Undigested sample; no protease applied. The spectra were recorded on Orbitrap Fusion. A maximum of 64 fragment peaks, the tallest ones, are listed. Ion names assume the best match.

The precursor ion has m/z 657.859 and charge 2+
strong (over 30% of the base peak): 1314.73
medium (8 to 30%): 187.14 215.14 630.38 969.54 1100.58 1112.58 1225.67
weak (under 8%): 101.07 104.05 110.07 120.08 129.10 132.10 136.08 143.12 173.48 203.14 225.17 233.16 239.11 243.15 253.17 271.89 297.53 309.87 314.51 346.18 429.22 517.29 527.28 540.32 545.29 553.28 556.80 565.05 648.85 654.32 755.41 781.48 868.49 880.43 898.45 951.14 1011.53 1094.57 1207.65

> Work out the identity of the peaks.
203.14 (y2) | 540.32 (y5) | 755.41 (y7) | 868.49 (y8) | 969.54 (y9) | 1100.58 (y10) | 215.14 (b2) | 346.18 (b3) | 1112.58 (b10) | 556.80 (b10^2) | 1225.67 (b11) | 429.22 (b4-18) | 1094.57 (b10-18) | 1207.65 (b11-18) | 187.14 (a2) | 648.85 (parent-18^2) | 239.11 (int TH) | 104.05 (imm(M)) | 110.07 (imm(H))

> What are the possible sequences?
TLMTLNTHSLLA
Posterior probability: 99%

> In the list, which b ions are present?
b2, b3, b10 and b11.